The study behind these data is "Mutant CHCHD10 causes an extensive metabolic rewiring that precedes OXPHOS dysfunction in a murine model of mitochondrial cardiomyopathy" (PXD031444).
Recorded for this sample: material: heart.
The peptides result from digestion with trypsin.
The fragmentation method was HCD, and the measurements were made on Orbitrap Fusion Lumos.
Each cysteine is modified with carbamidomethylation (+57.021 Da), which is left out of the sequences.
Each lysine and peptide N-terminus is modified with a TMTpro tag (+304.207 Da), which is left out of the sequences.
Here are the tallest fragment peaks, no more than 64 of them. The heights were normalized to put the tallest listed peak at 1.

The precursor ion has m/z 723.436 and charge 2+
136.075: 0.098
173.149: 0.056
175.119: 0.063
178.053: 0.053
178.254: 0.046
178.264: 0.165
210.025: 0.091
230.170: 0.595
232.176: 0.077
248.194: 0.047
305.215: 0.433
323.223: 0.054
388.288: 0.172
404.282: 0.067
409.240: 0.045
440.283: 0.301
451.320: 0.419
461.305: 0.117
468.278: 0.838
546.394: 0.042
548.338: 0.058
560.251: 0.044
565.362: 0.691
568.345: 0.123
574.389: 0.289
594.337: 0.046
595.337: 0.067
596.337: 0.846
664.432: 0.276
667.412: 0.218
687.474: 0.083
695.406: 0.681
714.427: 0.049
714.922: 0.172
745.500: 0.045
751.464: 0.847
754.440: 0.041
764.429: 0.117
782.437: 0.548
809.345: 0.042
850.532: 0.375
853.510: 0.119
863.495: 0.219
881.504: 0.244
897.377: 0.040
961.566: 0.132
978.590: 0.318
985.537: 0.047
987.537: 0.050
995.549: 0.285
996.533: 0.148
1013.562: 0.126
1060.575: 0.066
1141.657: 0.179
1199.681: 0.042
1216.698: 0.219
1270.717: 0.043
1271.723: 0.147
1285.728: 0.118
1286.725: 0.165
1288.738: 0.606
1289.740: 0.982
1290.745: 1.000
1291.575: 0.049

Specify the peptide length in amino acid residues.
Number of residues: 7.

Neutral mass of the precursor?
Evaluating 2 × (m/z − 1.00728) gives 1444.857 Da.

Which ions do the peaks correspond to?
136.075 (imm Y), 305.215 (whole tag), 440.283 (a1), 451.320 (y1), 468.278 (b1), 548.338 (y2-NH3), 565.362 (y2), 568.345 (a2), 596.337 (b2), 664.432 (y3), 667.412 (a3), 695.406 (b3), 714.427 (p-H2O^2+), 714.922 (p-NH3^2+), 751.464 (y4), 754.440 (a4), 764.429 (b4-H2O), 782.437 (b4), 850.532 (y5), 853.510 (a5), 863.495 (b5-H2O), 881.504 (b5), 961.566 (y6-NH3), 978.590 (y6), 995.549 (b6)

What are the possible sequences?
YQVSVNK (99%)

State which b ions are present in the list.
b1, b2, b3, b4, b5 and b6.

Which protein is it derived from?
Fibrinogen beta chain (Fgb, Q8K0E8), residues 358 to 364.